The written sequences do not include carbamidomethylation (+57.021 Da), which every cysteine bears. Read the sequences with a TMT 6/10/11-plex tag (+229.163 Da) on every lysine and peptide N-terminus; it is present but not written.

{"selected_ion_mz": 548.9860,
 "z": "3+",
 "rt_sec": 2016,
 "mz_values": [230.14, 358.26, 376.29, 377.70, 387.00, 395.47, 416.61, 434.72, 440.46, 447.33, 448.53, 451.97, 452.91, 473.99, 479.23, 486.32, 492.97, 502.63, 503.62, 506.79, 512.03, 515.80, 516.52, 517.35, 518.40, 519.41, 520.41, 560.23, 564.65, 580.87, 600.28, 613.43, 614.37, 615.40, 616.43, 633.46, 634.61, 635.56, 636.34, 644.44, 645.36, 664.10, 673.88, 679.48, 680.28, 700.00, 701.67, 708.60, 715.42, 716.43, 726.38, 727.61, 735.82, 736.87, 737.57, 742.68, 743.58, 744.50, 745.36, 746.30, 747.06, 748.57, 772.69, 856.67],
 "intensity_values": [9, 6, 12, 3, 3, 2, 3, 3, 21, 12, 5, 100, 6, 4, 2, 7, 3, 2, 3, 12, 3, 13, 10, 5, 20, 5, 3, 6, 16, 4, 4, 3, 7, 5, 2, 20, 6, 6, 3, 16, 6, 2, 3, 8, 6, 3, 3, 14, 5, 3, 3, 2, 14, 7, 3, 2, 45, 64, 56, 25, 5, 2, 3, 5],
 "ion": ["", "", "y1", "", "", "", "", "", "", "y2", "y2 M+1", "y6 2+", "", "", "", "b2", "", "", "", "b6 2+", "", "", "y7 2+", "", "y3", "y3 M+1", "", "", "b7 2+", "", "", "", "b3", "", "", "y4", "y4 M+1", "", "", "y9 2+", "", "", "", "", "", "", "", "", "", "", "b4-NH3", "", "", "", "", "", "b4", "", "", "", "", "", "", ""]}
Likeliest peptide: QQQELRDAAK
Match confidence: 99%
Other possibilities: none in contention
Calculated mass: 1643.9361 Da; Matched intensity: 44%; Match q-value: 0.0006; Observed mass: 1643.936 Da

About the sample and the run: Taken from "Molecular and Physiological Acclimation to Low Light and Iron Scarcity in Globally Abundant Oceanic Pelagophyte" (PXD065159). Sample: Pelagomonas calceolata. The study examines how the marine pelagophyte Pelagomonas calceolata acclimates to combined iron and light limitation. Cultures grown at high or low light and iron replete, deplete, or iron-resupplied were sampled at day and night for TMT-labelled proteomics, pooled into five TMT 10-plex sets with internal reference channels and fractionated by high-pH chromatography. Conditions of this sample: strain: CCMP1756; material: cells; medium: Aquil synthetic seawater; mixed conditions: iron replete, deplete and resupply at high and low light, day and night, plus pooled reference; fraction: 4. The peptides result from digestion with trypsin. Instrument and fragmentation method: LTQ Orbitrap Velos, CID. Low-resolution MS/MS; allow 0.5 m/z on fragment masses.